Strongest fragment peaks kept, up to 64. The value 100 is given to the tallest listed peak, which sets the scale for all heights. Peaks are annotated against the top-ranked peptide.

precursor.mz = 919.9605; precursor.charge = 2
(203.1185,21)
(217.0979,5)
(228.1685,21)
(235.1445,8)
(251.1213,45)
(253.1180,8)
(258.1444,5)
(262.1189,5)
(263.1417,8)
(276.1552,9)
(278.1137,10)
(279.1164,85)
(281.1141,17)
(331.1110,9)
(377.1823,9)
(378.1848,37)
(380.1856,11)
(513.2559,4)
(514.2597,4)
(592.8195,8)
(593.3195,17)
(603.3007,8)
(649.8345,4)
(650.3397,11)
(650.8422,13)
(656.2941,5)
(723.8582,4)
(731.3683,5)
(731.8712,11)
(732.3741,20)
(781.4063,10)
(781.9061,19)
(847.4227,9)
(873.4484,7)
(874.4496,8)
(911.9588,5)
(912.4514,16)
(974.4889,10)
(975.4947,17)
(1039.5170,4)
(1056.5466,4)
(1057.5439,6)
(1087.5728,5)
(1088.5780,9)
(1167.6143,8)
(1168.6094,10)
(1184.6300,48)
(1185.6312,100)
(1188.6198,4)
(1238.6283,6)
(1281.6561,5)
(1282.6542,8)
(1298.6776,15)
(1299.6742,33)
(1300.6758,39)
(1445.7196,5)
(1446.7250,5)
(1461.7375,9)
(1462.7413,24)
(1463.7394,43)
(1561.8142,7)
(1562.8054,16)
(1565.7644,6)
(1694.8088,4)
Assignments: {"276.1552": "y2 +EK", "603.3007": "y5 +PTE", "873.4484": "y7 +NR", "974.4889": "y8 +T", "1087.5728": "y9 +L", "1184.6300": "y10 +P", "592.8195": "y10++", "1298.6776": "y11 +N", "649.8345": "y11++", "1461.7375": "y12 +Y", "731.3683": "y12++", "279.1164": "b2 +FM", "378.1848": "b3 +V", "258.1444": "y2-H2O", "1167.6143": "y10-NH3", "1281.6561": "y11-NH3", "847.4227": "b7-H2O", "251.1213": "a2", "377.1823": "internal VYN", "1168.6094": "y10-NH3 M+1"}
Hits: {"FMVYNPLTNRPTEEK": "99%"}
Molecular formula: C82H127N21O25S
Calculated monoisotopic mass: 1837.9033 Da
Error: +1.7 ppm
Intensity explained: 36%
Bond coverage: 9 of 14
Precursor neutral mass: 1837.906 Da
Order not shown by the fragments: F1-M2, N9-R10, P11-E13, E14-K15

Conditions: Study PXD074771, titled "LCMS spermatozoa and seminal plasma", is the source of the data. Biological source: Equus caballus. Proteolysis was carried out with trypsin. Instrument: Q Exactive HF; fragmentation: HCD.